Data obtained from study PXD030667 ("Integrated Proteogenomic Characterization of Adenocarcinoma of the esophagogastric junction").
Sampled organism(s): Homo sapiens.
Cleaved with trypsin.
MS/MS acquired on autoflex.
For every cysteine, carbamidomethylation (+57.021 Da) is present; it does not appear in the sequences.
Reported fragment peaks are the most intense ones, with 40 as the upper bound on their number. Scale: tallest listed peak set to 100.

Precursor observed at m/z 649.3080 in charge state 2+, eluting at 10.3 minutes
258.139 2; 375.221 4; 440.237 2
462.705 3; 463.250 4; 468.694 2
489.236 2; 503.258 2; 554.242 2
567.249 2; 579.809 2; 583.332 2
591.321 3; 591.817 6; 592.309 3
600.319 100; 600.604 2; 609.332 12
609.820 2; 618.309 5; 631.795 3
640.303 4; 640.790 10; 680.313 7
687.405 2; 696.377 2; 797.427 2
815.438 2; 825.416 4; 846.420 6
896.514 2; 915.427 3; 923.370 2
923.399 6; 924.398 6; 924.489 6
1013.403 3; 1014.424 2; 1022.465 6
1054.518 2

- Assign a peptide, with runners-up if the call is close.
  RKS[+79.9663]LDNEVEK (99%)

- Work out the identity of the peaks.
  375.221 is y3 | 567.249 is b9-H2O++ | 600.319 is precursor-H3PO4++ | 618.309 is y5 | 640.303 is precursor-H2O++ | 680.313 is b5 | 696.377 is b6-H3PO4 | 825.416 is b7-H3PO4 | 846.420 is y7 | 923.399 is b7 | 924.398 is b7 iso1 | 924.489 is b8-H3PO4 | 1022.465 is b8

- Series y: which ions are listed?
  y3, y5 and y7.

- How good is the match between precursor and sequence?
  The m/z calculates to 649.3110, so the error is -4.7 ppm.

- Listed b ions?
  b5, b7 and b8.

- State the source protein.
  Nostrin (NOSTRIN, Q8IVI9), residues 112 to 121.